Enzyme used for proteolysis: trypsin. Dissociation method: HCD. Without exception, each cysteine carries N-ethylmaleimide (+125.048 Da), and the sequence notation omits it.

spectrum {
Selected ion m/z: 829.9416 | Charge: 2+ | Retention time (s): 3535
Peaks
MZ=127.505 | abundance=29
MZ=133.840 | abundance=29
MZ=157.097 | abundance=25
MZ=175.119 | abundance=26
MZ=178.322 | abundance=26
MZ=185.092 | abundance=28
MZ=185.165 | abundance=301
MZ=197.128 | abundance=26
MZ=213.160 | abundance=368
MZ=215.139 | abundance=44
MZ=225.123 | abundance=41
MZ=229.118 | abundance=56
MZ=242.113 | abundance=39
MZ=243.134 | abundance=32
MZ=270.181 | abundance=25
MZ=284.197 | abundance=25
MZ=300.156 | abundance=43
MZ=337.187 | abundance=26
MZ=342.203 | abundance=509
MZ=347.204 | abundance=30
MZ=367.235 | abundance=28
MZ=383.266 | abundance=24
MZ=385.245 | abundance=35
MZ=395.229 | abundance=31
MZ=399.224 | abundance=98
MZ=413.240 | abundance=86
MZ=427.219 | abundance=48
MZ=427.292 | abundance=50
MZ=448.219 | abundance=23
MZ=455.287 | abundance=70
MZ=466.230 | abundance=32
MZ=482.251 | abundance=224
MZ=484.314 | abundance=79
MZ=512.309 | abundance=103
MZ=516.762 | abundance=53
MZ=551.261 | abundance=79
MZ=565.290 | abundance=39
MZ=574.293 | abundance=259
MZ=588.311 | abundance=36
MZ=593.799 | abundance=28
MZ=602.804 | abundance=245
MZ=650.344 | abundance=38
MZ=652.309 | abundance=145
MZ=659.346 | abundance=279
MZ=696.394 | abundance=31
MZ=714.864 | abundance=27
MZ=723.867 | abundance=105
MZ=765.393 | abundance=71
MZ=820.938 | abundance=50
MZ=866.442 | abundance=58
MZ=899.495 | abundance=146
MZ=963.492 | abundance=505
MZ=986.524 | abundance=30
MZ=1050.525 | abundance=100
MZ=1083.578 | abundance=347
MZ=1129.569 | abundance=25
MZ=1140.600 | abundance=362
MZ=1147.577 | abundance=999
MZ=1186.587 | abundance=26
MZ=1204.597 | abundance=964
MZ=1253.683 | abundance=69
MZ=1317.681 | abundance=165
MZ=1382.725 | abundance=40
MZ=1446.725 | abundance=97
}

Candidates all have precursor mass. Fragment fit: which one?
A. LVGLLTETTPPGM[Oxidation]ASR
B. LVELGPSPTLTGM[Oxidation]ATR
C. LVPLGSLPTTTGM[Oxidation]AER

B; LVELGPSPTLTGM[Oxidation]ATR. Matched fragment ions of the b and y series: 6 for A, 22 for B and 4 for C.

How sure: firm, 99%
Peak annotations: internal PS-CO (157.097), y1 (175.119), internal PS (185.092), a2 (185.165), internal TL-H2O (197.128), b2 (213.160), internal TL (215.139), internal EL-H2O (225.123), internal VE (229.118), internal GPS (242.113), internal EL (243.134), internal ELG (300.156), b3 (342.203), y3 (347.204), internal VELG (399.224), internal PTLT (413.240), a4 (427.292), b4 (455.287), y9^2 (482.251), a5 (484.314), b5 (512.309), y10-H2O^2 (516.762), y5 (551.261), y11-H2O^2 (565.290), y11^2 (574.293), y6-CH4SO (588.311), y12-H2O^2 (593.799), y12^2 (602.804), y13-H2O^2 (650.344), y6 (652.309), y13^2 (659.346), b7 (696.394), y14-H2O^2 (714.864), y14^2 (723.867), y7 (765.393), precursor-H2O^2 (820.938), y8 (866.442), y9-CH4SO (899.495), y9 (963.492), y10-CH4SO (986.524), y10 (1050.525), y11-CH4SO (1083.578), y11-H2O (1129.569), y12-CH4SO (1140.600), y11 (1147.577), y12-H2O (1186.587), y12 (1204.597), y13-CH4SO (1253.683), y13 (1317.681), y14-CH4SO (1382.725), y14 (1446.725)